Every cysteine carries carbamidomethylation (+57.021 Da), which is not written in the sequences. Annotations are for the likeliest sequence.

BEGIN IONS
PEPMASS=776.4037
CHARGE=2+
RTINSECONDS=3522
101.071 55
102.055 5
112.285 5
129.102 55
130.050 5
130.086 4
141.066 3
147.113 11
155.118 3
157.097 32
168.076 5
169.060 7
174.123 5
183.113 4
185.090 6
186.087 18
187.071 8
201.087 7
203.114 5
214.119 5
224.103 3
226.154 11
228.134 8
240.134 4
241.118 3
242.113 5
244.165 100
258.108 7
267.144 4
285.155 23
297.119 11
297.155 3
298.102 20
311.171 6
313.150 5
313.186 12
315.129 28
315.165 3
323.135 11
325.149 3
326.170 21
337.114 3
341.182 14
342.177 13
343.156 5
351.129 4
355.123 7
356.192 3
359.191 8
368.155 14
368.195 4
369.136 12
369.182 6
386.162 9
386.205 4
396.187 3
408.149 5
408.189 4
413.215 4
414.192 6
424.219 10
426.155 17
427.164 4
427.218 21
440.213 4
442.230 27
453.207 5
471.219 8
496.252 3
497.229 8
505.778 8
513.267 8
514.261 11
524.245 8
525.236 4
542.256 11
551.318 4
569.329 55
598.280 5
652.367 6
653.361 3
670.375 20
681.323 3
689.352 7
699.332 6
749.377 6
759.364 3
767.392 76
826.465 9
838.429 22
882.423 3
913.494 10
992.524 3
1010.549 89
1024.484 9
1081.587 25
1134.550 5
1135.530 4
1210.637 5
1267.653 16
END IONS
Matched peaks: y1 +K = 147.113, y2 +P = 244.165, y3 +D = 359.191, y5 +PL = 569.329, y6 +T = 670.375, y8 +GV = 826.465, y9 +S = 913.494, y10 +P = 1010.549, y10²⁺ = 505.778, y11 +A = 1081.587, y12 +E = 1210.637, y13 +G = 1267.653, b2 +GV = 157.097, b3 +Q = 285.155, b4 +G = 342.177, b5 +E = 471.219, b6 +A = 542.256, b10 = 882.423, y1-NH3 = 130.086, y2-H2O = 226.154, y3-H2O = 341.182, y5-H2O = 551.318, y6-H2O = 652.367, y14-H2O²⁺ = 689.352, b3-H2O = 267.144, b4-NH3 = 325.149, b5-H2O = 453.207, b6-H2O = 524.245, a2 = 129.102, a6 = 514.261, parent-H2O²⁺ = 767.392, internal GE-H2O = 169.060, internal PS = 185.090, internal QG = 186.087, internal GE = 187.071, internal EA = 201.087, internal PSG-H2O = 224.103, internal VQ = 228.134, internal PSG = 242.113, internal GEA = 258.108, internal QGE-H2O = 297.119, internal APSG = 313.150, internal QGE = 315.129, internal PLD = 326.170, internal TPLD = 427.218, internal PSGVT = 442.230, immonium Q = 101.071, immonium E = 102.055
Peptide candidates:
* GVQGEAPSGVTPLDPK (99%)
PTMs: none; Monoisotopic mass: 1550.7940 Da; Mass error: -0.8 ppm; Cleavages seen: 12 of 15; Source protein: Uncharacterized protein (D9Q98_001857, A0A9D4TVD8); Position in protein: 159-174; Taxon: Chlorella vulgaris; Observed mass: 1550.793 Da; Residues whose order the peaks leave open: G1-V2, G9-V10, P12-L13

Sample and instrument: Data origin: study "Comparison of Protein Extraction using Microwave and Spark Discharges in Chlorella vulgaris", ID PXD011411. Organism(s): Chlorella vulgaris. Experimental condition: material: whole cells; treatment: spark discharge; extract: pellet; time: directly processed. The digestion used trypsin. Run on Q Exactive, fragmented with HCD.